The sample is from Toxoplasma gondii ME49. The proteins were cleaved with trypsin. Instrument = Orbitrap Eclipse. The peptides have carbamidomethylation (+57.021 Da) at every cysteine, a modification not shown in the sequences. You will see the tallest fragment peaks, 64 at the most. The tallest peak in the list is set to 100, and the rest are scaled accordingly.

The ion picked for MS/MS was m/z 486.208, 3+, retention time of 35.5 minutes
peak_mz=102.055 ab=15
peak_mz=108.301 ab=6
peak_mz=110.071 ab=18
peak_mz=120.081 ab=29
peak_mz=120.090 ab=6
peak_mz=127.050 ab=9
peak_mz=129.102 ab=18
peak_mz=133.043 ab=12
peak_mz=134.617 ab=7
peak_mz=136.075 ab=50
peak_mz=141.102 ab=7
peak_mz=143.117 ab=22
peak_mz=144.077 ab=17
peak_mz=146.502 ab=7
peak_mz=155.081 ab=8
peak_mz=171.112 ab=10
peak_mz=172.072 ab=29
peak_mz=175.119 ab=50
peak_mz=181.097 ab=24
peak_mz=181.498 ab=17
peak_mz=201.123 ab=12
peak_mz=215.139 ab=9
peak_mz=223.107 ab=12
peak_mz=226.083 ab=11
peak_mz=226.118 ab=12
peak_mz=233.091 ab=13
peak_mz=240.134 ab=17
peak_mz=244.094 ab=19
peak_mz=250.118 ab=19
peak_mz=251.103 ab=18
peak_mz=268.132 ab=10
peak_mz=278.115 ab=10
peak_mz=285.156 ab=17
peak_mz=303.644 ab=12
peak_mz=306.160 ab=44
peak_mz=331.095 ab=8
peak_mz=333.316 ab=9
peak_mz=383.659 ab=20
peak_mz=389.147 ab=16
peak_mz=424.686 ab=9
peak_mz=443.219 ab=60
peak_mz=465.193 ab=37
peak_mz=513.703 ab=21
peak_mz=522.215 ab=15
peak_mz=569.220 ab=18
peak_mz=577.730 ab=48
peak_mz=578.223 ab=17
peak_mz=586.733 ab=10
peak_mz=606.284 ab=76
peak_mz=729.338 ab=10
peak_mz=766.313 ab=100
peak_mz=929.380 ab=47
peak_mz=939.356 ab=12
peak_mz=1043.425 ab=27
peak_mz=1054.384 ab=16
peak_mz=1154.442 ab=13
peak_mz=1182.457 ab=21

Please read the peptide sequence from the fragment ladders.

The precursor ion (m/z 486.208, charge 3+) has a neutral mass of 1455.602 Da.

y ions in order from the C-terminus, measured from water plus a proton (19.018):
y1 175.119: +156.101 = R
y2 306.160: +131.041 = M
y3 443.219: +137.059 = H
y4 606.284: +163.065 = Y
y5 766.313: +160.029 = C(+57.02)
y6 929.380: +163.067 = Y
y7 1043.425: +114.045 = N
Intact peptide (MH+) less the final y ion: 413.18 = a gap that this step does not resolve

b series, N-terminal end first, starting from the mass of a proton (1.007):
b2 172.072: +171.065 = a gap that may be G + N (this step gives no order)
b3 285.156: +113.084 = L/I

Across the two ladders, b 285.156 to the complement of y 1043.425: 129.04 = E

Together the steps give (171.065 Da)LENYCYHMR, with each open stretch written as its mass. Read L as L or I.

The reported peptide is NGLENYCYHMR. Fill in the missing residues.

NG accounts for the 171.065 gap (calc. 171.064).
Its calculated mass is 1455.602 Da, and the precursor gives 1455.602.

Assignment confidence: 99%
Peak labels:
102.055: immonium E
110.071: immonium H
133.043: immonium C(cam)
136.075: immonium Y
143.117: int GL-CO
144.077: a2
171.112: int GL
172.072: b2
175.119: y1
226.083: int EN-H2O
244.094: int EN
250.118: int NY-CO
268.132: b3-NH3
278.115: int NY
285.156: b3
303.644: y4²⁺
306.160: y2
383.659: y5²⁺
443.219: y3
465.193: y6²⁺
513.703: y7-NH3²⁺
522.215: y7²⁺
577.730: y8-H2O²⁺
578.223: y8-NH3²⁺
586.733: y8²⁺
606.284: y4
766.313: y5
929.380: y6
1043.425: y7
1154.442: y8-H2O